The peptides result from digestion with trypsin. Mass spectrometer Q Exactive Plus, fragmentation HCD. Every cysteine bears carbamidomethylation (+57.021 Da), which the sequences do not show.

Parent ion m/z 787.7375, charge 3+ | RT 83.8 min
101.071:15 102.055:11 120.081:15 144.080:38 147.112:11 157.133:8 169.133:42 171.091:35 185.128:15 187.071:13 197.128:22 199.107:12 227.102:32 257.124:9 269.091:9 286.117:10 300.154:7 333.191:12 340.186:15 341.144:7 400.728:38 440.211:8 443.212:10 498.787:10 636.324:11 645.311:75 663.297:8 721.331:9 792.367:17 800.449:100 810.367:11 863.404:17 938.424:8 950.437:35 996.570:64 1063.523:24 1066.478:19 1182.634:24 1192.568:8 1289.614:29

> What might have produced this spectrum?
LAEEYGFQQIGEPVPENVTLK
Estimated confidence: 0.99

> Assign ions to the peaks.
[(800.449, "y7"), (996.570, "y9"), (169.133, "int. PV-CO"), (400.728, "y7^2"), (227.102, "int. EP"), (1182.634, "y11"), (197.128, "int. PV"), (1066.478, "b9"), (120.081, "immonium F"), (185.128, "b2"), (101.071, "immonium Q"), (187.071, "int. GE"), (199.107, "int. EP-CO"), (102.055, "immonium E"), (810.367, "b7"), (147.112, "y1"), (443.212, "b4"), (498.787, "y9^2"), (257.124, "int. QQ"), (938.424, "b8"), (663.297, "b6"), (440.211, "int. VPEN"), (157.133, "a2"), (341.144, "int. PEN"), (300.154, "int. IGE")]

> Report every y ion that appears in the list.
y1, y7, y9 and y11.

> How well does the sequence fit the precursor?
theoretical_mz=787.7373; error=+0.3 ppm.

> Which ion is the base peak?
The peak at m/z 800.449 is assigned to y7, which represents the last 7 residues (PENVTLK), charge 1+.